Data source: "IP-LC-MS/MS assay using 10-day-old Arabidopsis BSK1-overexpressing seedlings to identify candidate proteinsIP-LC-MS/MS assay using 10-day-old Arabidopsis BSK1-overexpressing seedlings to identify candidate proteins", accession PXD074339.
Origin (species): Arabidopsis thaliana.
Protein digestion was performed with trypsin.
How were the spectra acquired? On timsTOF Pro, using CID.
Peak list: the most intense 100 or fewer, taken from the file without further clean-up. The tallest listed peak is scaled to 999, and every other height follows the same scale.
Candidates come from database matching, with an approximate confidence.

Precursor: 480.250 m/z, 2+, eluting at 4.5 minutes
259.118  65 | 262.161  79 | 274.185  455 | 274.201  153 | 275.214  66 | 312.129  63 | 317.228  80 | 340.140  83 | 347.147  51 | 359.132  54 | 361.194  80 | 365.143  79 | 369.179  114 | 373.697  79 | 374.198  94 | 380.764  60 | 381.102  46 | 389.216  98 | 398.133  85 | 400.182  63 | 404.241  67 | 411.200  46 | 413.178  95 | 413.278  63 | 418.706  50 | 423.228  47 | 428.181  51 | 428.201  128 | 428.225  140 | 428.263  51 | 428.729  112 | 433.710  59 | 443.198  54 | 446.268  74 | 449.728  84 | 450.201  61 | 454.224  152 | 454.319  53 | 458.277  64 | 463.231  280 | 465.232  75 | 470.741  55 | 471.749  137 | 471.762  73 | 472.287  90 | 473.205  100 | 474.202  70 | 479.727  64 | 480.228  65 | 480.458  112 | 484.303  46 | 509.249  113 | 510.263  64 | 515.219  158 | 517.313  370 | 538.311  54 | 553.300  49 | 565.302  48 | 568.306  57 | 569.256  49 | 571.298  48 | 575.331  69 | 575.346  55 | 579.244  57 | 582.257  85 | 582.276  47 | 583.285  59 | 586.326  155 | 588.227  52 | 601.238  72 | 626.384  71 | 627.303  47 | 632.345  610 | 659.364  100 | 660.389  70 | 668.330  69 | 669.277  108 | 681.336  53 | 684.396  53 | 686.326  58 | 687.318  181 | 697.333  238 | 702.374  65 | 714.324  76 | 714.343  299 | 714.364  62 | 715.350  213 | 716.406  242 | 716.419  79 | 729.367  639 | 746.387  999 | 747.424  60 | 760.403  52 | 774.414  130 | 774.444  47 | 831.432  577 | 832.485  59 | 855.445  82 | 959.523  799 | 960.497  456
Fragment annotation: 746.387 [y6]; 729.367 [y6-NH3]; 632.345 [y5]; 274.185 [y2]; 517.313 [y4]; 471.749 [precursor-NH3++]; 669.277 [b6-NH3]; 473.205 [internal-NDKD]; 389.216 [y3]; 373.697 [y6++]; 686.326 [b6]; 443.198 [b4]; 571.298 [b5]; 423.228 [y7++]
Putative peptide: NVNDKDVR, very high
Mods: none; Molecular formula: C38H66N14O15; Explained intensity: 30%; Bond coverage: 6 of 7; Measured neutral mass: 958.485 Da; Order taken from the database: V7-R8